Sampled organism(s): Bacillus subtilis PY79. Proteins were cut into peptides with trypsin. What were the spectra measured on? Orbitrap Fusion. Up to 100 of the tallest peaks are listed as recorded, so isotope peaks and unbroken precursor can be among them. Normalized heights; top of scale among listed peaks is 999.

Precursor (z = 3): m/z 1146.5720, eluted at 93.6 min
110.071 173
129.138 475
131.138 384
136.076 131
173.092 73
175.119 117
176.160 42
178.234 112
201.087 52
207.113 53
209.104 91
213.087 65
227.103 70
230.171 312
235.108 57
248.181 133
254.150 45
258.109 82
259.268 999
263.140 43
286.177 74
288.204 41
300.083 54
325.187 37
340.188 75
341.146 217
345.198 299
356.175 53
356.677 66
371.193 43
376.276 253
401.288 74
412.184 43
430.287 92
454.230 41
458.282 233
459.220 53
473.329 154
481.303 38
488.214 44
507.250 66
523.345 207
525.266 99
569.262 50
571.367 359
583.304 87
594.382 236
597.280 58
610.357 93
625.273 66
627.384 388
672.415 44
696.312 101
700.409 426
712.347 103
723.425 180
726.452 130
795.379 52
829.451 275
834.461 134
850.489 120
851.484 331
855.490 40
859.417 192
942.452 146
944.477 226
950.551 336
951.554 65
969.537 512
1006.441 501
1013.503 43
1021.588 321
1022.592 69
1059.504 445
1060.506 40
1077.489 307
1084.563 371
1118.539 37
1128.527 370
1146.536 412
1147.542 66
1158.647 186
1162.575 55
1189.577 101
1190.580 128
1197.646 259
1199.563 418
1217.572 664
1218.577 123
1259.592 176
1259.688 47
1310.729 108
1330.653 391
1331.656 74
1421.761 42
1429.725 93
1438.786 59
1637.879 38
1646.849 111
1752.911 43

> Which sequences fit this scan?
[TMT6plex]-DILEEDDSAIVYAEPDQFHAVQEAFK[TMT6plex]
Confidence: 99%

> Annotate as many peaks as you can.
1217.572 = b(9); 129.138 = tag reporter; 1059.504 = b(7); 700.409 = b(4); 1199.563 = b(9)-18; 1330.653 = b(10); 131.138 = tag reporter; 1128.527 = b(8)-18; 571.367 = b(3); 950.551 = y(6); 851.484 = y(5); 1021.588 = y(7); 230.171 = cleaved tag; 345.198 = b(1); 829.451 = b(5); 376.276 = y(1); 594.382 = y(3); 458.282 = b(2); 944.477 = b(6); 341.146 = PDQ internal; 523.345 = y(2); 1158.647 = y(8); 723.425 = y(4); 110.071 = immonium H; 834.461 = y(5)-17; 136.076 = immonium Y; 1190.580 = a(9) isotope; 1218.577 = b(9) isotope; 1189.577 = a(9); 696.312 = PDQFHA internal; 1429.725 = b(11); 430.287 = a(2); 209.104 = HA internal; 258.109 = QE internal; 1331.656 = b(10) isotope; 173.092 = AE-28 internal; 227.103 = EP internal; 1022.592 = y(7) isotope; 625.273 = PDQFH internal; 213.087 = PD internal; 951.554 = y(6) isotope; 235.108 = YA internal; 356.175 = FHA internal; 207.113 = YA-28 internal; 201.087 = AE internal; 672.415 = a(4); 488.214 = PDQF internal; 263.140 = VY internal; 1060.506 = b(7) isotope